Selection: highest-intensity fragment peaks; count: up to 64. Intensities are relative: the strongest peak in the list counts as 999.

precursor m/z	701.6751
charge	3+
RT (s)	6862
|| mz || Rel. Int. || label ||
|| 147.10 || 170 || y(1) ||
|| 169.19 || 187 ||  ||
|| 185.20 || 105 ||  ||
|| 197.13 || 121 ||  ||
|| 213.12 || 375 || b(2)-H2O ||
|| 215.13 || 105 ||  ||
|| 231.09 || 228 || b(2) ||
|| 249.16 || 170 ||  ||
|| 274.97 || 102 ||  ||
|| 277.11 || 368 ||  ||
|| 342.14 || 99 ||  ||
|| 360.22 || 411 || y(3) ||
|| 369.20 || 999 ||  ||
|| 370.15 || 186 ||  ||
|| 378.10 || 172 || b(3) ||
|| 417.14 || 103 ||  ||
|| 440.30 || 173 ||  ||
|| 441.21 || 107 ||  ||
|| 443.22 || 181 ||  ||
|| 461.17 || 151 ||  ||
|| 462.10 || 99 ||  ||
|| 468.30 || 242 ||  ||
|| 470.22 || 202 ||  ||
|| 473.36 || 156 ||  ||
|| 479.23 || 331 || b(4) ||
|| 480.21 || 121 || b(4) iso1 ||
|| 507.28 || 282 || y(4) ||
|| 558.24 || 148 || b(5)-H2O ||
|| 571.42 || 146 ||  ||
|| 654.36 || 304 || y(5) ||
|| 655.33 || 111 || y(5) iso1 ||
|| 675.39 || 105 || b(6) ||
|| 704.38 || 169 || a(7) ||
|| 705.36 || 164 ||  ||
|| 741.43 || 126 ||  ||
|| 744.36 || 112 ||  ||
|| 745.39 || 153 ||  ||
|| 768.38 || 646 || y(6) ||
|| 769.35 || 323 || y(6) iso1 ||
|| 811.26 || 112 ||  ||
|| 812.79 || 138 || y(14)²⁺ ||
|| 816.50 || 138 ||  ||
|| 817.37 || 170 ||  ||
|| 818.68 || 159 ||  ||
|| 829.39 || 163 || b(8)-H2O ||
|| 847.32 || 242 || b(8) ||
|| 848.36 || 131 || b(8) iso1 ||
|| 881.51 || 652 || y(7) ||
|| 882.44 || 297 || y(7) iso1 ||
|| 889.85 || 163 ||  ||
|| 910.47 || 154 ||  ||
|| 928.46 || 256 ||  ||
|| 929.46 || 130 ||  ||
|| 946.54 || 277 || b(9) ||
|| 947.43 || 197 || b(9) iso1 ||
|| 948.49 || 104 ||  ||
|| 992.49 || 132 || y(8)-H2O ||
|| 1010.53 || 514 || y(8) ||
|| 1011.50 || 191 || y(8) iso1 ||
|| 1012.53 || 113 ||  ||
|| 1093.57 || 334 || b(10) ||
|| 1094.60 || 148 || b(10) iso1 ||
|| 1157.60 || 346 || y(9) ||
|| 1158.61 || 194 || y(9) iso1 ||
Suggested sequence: (ac)-TSFTPVGDVFELNFM(ox)NVK - fair, 75%

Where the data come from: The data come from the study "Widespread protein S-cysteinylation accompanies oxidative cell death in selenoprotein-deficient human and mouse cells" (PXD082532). Species listed for the study: Homo sapiens and Mus musculus. Sample conditions: extract: in-gel tryptic digest. Cleavage enzyme: trypsin. Spectra from Orbitrap Fusion Lumos, fragmentation method HCD. Fragment tolerance: 0.5 m/z.